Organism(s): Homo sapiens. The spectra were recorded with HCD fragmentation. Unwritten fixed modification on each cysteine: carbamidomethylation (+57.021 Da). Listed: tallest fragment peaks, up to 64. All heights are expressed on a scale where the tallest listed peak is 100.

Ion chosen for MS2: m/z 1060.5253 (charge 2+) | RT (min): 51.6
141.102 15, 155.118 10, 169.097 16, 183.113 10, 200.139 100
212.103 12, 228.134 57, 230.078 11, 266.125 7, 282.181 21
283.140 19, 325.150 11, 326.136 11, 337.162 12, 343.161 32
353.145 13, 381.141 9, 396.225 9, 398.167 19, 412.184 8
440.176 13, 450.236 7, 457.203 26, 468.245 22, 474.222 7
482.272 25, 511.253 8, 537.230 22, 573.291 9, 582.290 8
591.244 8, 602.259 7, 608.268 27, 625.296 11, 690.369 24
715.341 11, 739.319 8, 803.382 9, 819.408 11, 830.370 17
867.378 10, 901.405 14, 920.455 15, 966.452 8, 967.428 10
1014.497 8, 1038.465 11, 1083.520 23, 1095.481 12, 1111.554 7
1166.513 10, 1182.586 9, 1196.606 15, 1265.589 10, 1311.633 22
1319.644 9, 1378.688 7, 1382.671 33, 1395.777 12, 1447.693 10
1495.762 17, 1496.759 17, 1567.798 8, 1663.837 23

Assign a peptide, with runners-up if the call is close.
NIDNPALADIYTEHAHQVV (high, 99%)

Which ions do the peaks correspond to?
internal PA-CO at 141.102, internal PA at 169.097, a2 at 200.139, internal NP at 212.103, b2 at 228.134, internal DN at 230.078, internal HQ at 266.125, internal PAL at 282.181, internal NPA at 283.140, b3-H2O at 325.150, b3-NH3 at 326.136, internal AHQ at 337.162, b3 at 343.161, internal NPAL at 396.225, internal DNPA at 398.167, b4-NH3 at 440.176, b4 at 457.203, internal PALAD at 468.245, internal HAHQ at 474.222, y4 at 482.272, b5-NH3 at 537.230, b6-NH3 at 608.268, b6 at 625.296, y6 at 690.369, y7 at 819.408, y8 at 920.455, y9 at 1083.520, b11-H2O at 1182.586, y10 at 1196.606, y11 at 1311.633, y12 at 1382.671, y13 at 1495.762, y13 isotope at 1496.759, y15 at 1663.837

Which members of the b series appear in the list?
b2, b3, b4 and b6.

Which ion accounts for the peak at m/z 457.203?
The m/z 457.203 peak is b4, meaning the first 4 residues (NIDN), charge 1+.